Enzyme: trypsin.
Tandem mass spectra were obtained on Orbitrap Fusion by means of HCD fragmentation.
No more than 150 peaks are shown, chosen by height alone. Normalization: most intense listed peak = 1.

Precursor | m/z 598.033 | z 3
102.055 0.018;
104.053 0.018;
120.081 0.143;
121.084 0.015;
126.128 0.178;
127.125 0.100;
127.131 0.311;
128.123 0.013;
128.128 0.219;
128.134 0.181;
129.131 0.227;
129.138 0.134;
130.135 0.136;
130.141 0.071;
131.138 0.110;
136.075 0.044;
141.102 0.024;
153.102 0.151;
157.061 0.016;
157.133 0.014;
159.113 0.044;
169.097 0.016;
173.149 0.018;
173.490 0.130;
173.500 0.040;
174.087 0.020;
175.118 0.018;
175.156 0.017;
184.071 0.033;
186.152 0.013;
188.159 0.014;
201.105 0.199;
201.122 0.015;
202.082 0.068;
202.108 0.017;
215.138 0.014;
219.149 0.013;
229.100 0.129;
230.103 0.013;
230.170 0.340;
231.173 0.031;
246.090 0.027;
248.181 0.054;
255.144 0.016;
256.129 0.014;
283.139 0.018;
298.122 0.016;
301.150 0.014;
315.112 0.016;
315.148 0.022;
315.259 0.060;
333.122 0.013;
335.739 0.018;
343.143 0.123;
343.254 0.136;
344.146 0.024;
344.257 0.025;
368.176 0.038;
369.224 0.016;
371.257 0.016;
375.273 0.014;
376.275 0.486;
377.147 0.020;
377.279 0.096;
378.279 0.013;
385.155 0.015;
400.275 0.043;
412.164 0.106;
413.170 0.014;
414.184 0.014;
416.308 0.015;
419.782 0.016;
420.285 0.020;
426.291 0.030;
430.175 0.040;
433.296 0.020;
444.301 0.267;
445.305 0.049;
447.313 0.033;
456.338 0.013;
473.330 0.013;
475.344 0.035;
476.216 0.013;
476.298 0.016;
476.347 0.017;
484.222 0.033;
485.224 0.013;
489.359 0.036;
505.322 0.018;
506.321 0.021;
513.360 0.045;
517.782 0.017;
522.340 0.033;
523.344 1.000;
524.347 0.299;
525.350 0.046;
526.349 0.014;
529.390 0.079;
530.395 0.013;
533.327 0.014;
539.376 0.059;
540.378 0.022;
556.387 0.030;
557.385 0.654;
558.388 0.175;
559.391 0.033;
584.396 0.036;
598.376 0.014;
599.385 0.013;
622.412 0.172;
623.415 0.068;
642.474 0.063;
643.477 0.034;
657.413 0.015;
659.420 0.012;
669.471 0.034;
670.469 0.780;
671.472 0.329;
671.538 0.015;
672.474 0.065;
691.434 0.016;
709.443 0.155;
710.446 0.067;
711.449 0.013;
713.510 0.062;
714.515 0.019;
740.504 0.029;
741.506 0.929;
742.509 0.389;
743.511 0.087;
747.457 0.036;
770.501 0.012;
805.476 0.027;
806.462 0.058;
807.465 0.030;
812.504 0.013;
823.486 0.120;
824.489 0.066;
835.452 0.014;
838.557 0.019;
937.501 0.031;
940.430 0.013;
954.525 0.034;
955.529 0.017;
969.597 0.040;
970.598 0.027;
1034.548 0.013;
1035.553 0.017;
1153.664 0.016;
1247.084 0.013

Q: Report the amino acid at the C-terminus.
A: K (lysine).

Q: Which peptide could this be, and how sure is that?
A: (tmt)-LTLLAPMNSVFK(tmt)
Confidence: 99%

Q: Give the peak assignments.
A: 104.05 (imm M), 120.08 (imm F), 121.08 (imm F 13C), 126.13 (reporter ion), 127.13 (reporter ion), 127.13 (reporter ion), 128.12 (reporter ion), 128.13 (reporter ion), 128.13 (reporter ion), 129.13 (reporter ion), 129.14 (reporter ion), 130.14 (reporter ion), 130.14 (reporter ion), 131.14 (reporter ion), 141.10 (internal AP-CO), 169.10 (internal AP), 174.09 (internal NS-CO), 184.07 (internal NS-H2O), 201.11 (internal PM-CO), 202.08 (internal NS), 202.11 (internal PM-CO 13C), 215.14 (internal TL), 229.10 (internal PM), 230.10 (internal PM 13C), 230.17 (cleaved tag), 231.17 (cleaved tag 13C), 246.09 (internal MN), 283.14 (internal NSV-H2O), 301.15 (internal NSV), 315.11 (internal MNS-H2O), 315.26 (a1), 333.12 (internal MNS), 343.14 (internal PMN), 343.25 (b1), 344.15 (internal PMN 13C), 344.26 (b1 13C), 376.28 (y1), 377.28 (y1 13C), 378.28 (y1 13C2), 416.31 (a2), 426.29 (b2-H2O), 430.18 (internal PMNS), 444.30 (b2), 445.31 (b2 13C), 506.32 (y2-NH3), 517.78 (y7-NH3^2), 523.34 (y2), 524.35 (y2 13C), 525.35 (y2 13C2), 526.35 (y2 13C3), 529.39 (a3), 530.40 (a3 13C), 539.38 (b3-H2O), 540.38 (b3-H2O 13C), 557.39 (b3), 558.39 (b3 13C), 559.39 (b3 13C2), 622.41 (y3), 623.42 (y3 13C), 642.47 (a4), 643.48 (a4 13C), 670.47 (b4), 671.47 (b4 13C), 672.47 (b4 13C2), 691.43 (y4-H2O), 709.44 (y4), 710.45 (y4 13C), 711.45 (y4 13C2), 713.51 (a5), 714.52 (a5 13C), 741.51 (b5), 742.51 (b5 13C), 743.51 (b5 13C2), 805.48 (y5-H2O), 806.46 (y5-NH3), 807.47 (y5-NH3 13C), 823.49 (y5), 824.49 (y5 13C), 838.56 (b6), 937.50 (y6-NH3), 954.53 (y6), 955.53 (y6 13C), 969.60 (b7), 970.60 (b7 13C), 1034.55 (y7-NH3), 1035.55 (y7-NH3 13C)

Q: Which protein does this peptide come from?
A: Transforming growth factor-beta-induced protein ig-h3 (TGFBI, O11780), residues 410 to 421 (not unique: other genes encoding it, 11).

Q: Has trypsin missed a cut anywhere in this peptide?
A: No.

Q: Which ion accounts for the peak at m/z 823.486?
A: m/z 823.486 represents y5, namely the last 5 residues (NSVFK), charge 1+.

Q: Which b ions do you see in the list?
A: b1, b2, b3, b4, b5, b6 and b7.